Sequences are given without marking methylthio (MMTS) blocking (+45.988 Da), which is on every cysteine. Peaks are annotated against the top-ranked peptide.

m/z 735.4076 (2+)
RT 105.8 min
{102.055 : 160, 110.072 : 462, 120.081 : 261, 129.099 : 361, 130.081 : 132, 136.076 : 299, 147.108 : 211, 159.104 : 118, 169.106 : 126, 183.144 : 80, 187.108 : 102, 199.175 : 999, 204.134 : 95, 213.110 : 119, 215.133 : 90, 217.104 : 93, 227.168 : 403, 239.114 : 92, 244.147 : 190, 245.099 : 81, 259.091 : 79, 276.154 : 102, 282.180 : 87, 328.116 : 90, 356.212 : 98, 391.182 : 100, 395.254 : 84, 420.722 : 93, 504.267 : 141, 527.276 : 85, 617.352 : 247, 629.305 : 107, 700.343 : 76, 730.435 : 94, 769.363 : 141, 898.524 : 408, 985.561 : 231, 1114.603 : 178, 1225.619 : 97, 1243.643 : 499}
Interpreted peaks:
immonium E	102.055
y2	276.154
int(PAI)	282.180
y3	391.182
y4	504.267
y5	617.352
y6	730.435
y8	898.524
y9	985.561
y10	1114.603
y11-18	1225.619
y11	1243.643
Top candidate: LIEESPAILLDEK
How sure: 99%
PTMs: none
Chemical formula: C66H112N14O23
Monoisotopic mass: 1468.8025 Da
Intensity explained: 31%
Backbone bonds with an ion: 9 of 12
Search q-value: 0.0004
Residues the ladder does not order: P6-A7, E12-K13

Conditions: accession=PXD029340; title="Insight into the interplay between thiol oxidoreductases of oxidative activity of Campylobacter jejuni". Material from Campylobacter jejuni subsp. jejuni 81116 was analysed. The protein sample was treated with trypsin for digestion. Acquisition instrument: Q Exactive.